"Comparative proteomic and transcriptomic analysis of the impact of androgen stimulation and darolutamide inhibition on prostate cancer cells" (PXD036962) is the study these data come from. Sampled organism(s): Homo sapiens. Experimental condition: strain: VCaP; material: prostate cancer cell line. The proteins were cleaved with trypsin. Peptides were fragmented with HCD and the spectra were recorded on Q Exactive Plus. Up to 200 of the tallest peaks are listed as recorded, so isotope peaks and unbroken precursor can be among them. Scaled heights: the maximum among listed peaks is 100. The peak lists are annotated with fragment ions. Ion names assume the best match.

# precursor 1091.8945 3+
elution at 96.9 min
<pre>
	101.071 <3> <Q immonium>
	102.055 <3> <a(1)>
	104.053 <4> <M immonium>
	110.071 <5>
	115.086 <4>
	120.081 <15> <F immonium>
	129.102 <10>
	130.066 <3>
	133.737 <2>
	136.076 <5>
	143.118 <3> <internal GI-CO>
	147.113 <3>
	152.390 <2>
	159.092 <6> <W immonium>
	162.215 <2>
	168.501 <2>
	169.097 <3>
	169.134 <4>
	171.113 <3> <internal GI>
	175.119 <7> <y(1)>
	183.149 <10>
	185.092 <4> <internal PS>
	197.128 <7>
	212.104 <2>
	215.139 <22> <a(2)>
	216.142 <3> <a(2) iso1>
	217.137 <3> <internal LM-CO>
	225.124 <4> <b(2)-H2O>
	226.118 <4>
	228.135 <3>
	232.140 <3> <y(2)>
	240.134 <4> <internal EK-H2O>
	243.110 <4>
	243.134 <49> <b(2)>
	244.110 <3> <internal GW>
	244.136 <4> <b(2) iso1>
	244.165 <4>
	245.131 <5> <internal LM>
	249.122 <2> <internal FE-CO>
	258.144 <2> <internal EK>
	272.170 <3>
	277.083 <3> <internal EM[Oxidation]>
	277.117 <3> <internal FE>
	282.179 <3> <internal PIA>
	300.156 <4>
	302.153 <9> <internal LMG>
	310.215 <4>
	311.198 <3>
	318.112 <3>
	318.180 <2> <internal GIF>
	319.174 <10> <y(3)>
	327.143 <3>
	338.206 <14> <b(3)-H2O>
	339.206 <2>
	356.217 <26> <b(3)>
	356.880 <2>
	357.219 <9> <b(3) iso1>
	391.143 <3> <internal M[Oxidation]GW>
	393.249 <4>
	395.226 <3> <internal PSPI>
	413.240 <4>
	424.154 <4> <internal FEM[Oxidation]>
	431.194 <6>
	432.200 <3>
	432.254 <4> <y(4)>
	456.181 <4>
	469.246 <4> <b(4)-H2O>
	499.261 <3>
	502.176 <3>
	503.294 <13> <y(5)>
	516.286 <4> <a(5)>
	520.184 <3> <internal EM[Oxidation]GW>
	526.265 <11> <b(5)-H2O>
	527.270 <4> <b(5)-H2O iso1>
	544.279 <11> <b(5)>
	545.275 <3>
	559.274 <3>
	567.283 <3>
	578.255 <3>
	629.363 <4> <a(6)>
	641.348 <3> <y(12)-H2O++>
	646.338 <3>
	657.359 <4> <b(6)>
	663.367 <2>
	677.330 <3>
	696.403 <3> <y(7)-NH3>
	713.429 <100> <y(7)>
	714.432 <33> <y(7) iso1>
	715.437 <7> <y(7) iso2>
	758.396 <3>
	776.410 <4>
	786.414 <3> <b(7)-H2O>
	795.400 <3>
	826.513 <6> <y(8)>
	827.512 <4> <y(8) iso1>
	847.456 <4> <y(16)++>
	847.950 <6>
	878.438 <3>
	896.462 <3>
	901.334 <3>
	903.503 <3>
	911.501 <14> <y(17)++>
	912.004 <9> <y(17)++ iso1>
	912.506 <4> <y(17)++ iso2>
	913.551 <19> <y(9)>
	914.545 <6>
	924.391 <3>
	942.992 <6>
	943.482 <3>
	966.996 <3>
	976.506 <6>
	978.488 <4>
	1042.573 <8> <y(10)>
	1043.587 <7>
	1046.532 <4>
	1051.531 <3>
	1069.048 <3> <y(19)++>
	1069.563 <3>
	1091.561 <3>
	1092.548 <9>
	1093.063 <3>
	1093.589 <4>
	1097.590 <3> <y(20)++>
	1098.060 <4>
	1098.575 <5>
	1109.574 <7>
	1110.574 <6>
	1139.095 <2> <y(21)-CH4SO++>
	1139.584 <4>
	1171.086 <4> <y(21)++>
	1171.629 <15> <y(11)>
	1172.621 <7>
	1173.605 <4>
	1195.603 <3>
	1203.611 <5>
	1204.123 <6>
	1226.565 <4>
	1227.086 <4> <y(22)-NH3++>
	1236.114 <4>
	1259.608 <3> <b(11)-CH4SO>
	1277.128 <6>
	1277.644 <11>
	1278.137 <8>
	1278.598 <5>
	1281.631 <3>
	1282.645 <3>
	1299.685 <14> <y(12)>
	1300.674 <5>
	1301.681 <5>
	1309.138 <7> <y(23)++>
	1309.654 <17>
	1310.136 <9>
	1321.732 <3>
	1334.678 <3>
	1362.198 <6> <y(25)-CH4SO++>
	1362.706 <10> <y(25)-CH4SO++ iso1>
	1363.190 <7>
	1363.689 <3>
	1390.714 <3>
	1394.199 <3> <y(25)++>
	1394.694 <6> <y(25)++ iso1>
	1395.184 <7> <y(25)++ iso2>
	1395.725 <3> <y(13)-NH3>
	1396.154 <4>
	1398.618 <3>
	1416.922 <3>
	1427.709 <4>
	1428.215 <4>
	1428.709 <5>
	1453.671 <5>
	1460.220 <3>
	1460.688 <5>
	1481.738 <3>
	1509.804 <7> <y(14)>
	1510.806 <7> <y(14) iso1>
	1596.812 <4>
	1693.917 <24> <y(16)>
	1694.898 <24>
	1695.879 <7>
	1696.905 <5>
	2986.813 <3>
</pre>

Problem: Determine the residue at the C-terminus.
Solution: That is arginine (R).

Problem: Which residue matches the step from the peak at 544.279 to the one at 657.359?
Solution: Delta = 113.080; match: leucine or isoleucine (L/I) (residue mass 113.084).

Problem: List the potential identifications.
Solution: ELLMGIFEM[Oxidation]GWEKPSPIQEESIPIALSGR (confidence 99%)